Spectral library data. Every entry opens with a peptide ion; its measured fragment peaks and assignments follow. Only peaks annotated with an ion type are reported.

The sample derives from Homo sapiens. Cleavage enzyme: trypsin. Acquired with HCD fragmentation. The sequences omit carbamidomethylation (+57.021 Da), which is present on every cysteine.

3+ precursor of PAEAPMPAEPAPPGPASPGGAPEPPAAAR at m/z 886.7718
1) 141.10	36 a2
2) 155.08	25 PG internal
3) 169.10	184 b2
4) 212.10	79 PGG internal
5) 252.13	91 PPG internal
6) 283.14	156 PGGA internal
7) 291.67	174 y6²⁺
8) 298.14	213 b3
9) 323.17	23 APPG internal
10) 369.18	160 b4
11) 395.19	24 PAEP internal
12) 397.19	30 APMP internal
13) 404.72	116 y8²⁺
14) 420.22	113 PAPPG internal
15) 438.23	26 a5
16) 466.23	111 b5
17) 485.28	31 y5
18) 507.26	120 PPGPAS internal
19) 526.23	30 PMPAE internal
20) 545.78	260 y12²⁺
21) 565.31	26 y6-NH3
22) 582.34	395 y6
23) 589.30	27 y13²⁺
24) 597.27	253 b6
25) 694.32	63 b7
26) 765.36	101 b8
27) 798.91	1000 y18²⁺
28) 808.43	717 y8
29) 879.47	54 y9
30) 882.95	72 y20²⁺
31) 883.46	105 y20²⁺ 13C
32) 894.40	255 b9
33) 936.48	65 y10
34) 993.51	122 y11
35) 1044.49	32 b11-H2O
36) 1062.49	304 b11
37) 1090.56	500 y12
38) 1177.59	72 y13
39) 1313.62	33 b14
40) 1345.68	26 y15
41) 1499.75	31 y17
42) 1568.73	32 b17
Confidence in the match: firm, 99%

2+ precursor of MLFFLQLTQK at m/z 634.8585
1) 120.08	184 immonium F
2) 129.10	44 y1-H2O
3) 147.11	69 y1
4) 217.14	1000 a2
5) 245.13	506 b2
6) 267.15	163 FF-CO internal
7) 295.15	174 FF internal
8) 376.22	254 y3
9) 392.20	208 b3
10) 408.23	47 LFF internal
11) 489.30	191 y4
12) 600.34	56 y5-NH3
13) 617.36	268 y5
14) 730.45	385 y6
15) 877.51	414 y7
16) 1024.58	727 y8
Confidence in the match: firm, 99%

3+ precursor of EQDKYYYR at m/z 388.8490
1) 136.08	1000 immonium Y
2) 157.11	17 y1-H2O
3) 158.09	50 y1-NH3
4) 175.12	250 y1
5) 240.10	80 b2-H2O
6) 244.13	78 DK internal
7) 299.14	69 YY-CO internal
8) 321.16	99 y2-NH3
9) 327.13	23 YY internal
10) 338.18	511 y2
11) 355.12	18 b3-H2O
12) 407.19	18 DKY internal
13) 483.22	17 b4-H2O
14) 484.22	28 y3-NH3
15) 501.25	354 y3
16) 618.29	20 KYYY internal
17) 646.28	66 b5-H2O
18) 664.31	252 y4
Confidence in the match: firm, 99%

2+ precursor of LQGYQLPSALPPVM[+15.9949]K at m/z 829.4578
1) 129.10	41 y1-H2O
2) 136.08	58 immonium Y
3) 147.12	17 y1
4) 186.09	16 QG internal
5) 193.10	33 GY-CO internal
6) 197.13	24 PV internal
7) 221.09	30 GY internal
8) 225.13	36 b2-NH3
9) 242.15	256 b2
10) 277.12	38 y2-NH3
11) 292.13	23 YQ internal
12) 294.15	29 y2
13) 299.17	147 b3
14) 349.16	192 QGY internal
15) 434.24	95 a4
16) 462.24	103 b4
17) 490.27	28 y4
18) 573.27	108 b5-NH3
19) 587.33	1000 y5
20) 590.30	51 b5
21) 700.41	54 y6
22) 703.38	84 b6
23) 955.54	492 y9
24) 958.52	42 b9
25) 1068.63	103 y10
26) 1071.60	33 b10
Confidence in the match: firm, 99%

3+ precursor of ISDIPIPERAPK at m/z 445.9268
1) 129.10	52 y1-H2O
2) 130.09	28 y1-NH3
3) 147.11	45 y1
4) 173.13	168 a2
5) 175.07	11 SD-CO internal
6) 183.11	53 b2-H2O
7) 183.15	463 IP-CO internal
8) 201.12	170 b2
9) 203.07	48 SD internal
10) 211.14	181 IP internal
11) 226.16	11 y2-H2O
12) 229.12	12 DI internal
13) 244.17	34 y2
14) 288.16	12 a3
15) 298.14	58 b3-H2O
16) 316.15	128 b3
17) 326.17	21 DIP internal
18) 340.20	23 y6-H2O²⁺
19) 349.20	184 y6²⁺
20) 383.20	28 PER internal
21) 413.20	76 SDIP internal
22) 454.27	187 y8²⁺
23) 471.30	33 y4
24) 510.81	67 y9²⁺
25) 526.29	12 b5
26) 600.34	23 y5
27) 611.84	63 y11²⁺
28) 679.39	14 y6-H2O
29) 680.38	41 y6-NH3
30) 697.40	1000 y6
31) 810.48	62 y7
32) 907.54	392 y8
Confidence in the match: firm, 99%

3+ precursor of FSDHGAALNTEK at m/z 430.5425
1) 102.06	82 immonium E
2) 110.07	80 immonium H
3) 120.08	1000 immonium F
4) 129.10	85 y1-H2O
5) 130.09	44 y1-NH3
6) 147.11	104 y1
7) 203.10	23 TE-CO internal
8) 207.11	44 a2
9) 216.10	24 NT internal
10) 228.13	33 LN internal
11) 231.10	17 TE internal
12) 253.09	28 DH internal
13) 258.15	30 y2-H2O
14) 276.16	30 y2
15) 322.12	34 SDH-H2O internal
16) 340.12	54 SDH internal
17) 377.20	47 y3
18) 397.15	18 SDHG internal
19) 470.75	143 y9²⁺
20) 474.22	34 y4-NH3
21) 491.25	119 y4
22) 528.26	56 y10²⁺
23) 562.77	80 y11-H2O²⁺
24) 571.77	318 y11²⁺
25) 604.33	79 y5
26) 615.25	36 b6
27) 675.37	56 y6
28) 686.29	92 b7
29) 746.41	32 y7
30) 799.37	21 b8
31) 803.42	115 y8
Confidence in the match: firm, 99%